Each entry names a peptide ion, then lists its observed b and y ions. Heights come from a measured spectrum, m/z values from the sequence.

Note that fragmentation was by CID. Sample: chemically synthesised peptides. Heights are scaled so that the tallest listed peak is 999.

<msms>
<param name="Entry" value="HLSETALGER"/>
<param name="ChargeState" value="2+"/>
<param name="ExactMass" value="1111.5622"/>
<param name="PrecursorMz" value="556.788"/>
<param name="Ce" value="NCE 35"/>
<mz_array>862.427 251.150 975.511 775.394 646.352 545.304 467.225 361.183 488.259 752.394 938.458 474.267 639.310 175.119 338.182 320.158 304.162 568.273 809.415 284.640 273.156 405.211 388.201</mz_array>
<intensity_array>999 327 167 100 77 65 50 40 36 36 35 34 21 18 17 17 9 8 6 3 3 3 1</intensity_array>
<assignment>"y(8)+" "b(2)+" "y(9)+" "y(7)+" "y(6)+" "y(5)+" "b(4)+" "y(3)+" "y(9)++" "b(7)+" "b(9)+" "y(4)+" "b(6)+" "y(1)+" "b(3)+" "b(6)++" "y(2)+" "b(5)+" "b(8)+" "b(5)++" "y(5)++" "b(8)++" "y(7)++"</assignment>
</msms>

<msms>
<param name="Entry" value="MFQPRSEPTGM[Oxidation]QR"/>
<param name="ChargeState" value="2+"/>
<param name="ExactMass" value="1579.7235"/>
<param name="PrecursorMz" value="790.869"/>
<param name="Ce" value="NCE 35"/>
<mz_array>876.403 705.335 747.361 660.329 587.785 921.409 1406.619 407.175 1074.504 303.178 834.377 725.349 651.815 1278.561 1131.525 279.116 507.234 450.213 539.259 487.232 537.755 608.282 353.171 1077.511 566.266 973.456 504.228 1302.622 1174.563 461.208 1449.690 374.184 639.784</mz_array>
<intensity_array>999 632 231 162 155 118 85 82 57 52 49 48 43 33 31 31 31 26 23 21 16 12 12 11 8 6 4 4 4 3 3 2 2</intensity_array>
<assignment>"b(7)+" "y(6)+" "b(6)+" "b(5)+" "y(10)++" "y(8)+" "b(12)+" "b(3)+" "b(9)+" "y(2)+" "y(7)+" "y(12)++" "y(11)++" "b(11)+" "b(10)+" "b(2)+" "y(4)+" "y(3)+" "y(9)++" "b(8)++" "b(9)++" "y(5)+" "y(6)++" "y(9)+" "b(10)++" "b(8)+" "b(4)+" "y(11)+" "y(10)+" "y(8)++" "y(12)+" "b(6)++" "b(11)++"</assignment>
</msms>

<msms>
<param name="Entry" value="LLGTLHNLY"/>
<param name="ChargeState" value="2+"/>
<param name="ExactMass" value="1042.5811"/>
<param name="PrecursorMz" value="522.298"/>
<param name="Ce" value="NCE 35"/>
<mz_array>817.420 862.515 227.175 431.761 182.081 409.208 409.214 749.430 659.351 465.756 546.267 930.504 760.399 635.388 295.165 385.245 284.197 375.219 498.329 380.703 318.197 330.179</mz_array>
<intensity_array>999 314 251 181 124 87 87 86 83 67 54 50 43 38 38 29 22 20 15 1 1 1</intensity_array>
<assignment>"y(7)+" "b(8)+" "b(2)+" "b(8)++" "y(1)+" "y(3)+" "y(7)++" "b(7)+" "y(5)+" "y(8)++" "y(4)+" "y(8)+" "y(6)+" "b(6)+" "y(2)+" "b(4)+" "b(3)+" "b(7)++" "b(5)+" "y(6)++" "b(6)++" "y(5)++"</assignment>
</msms>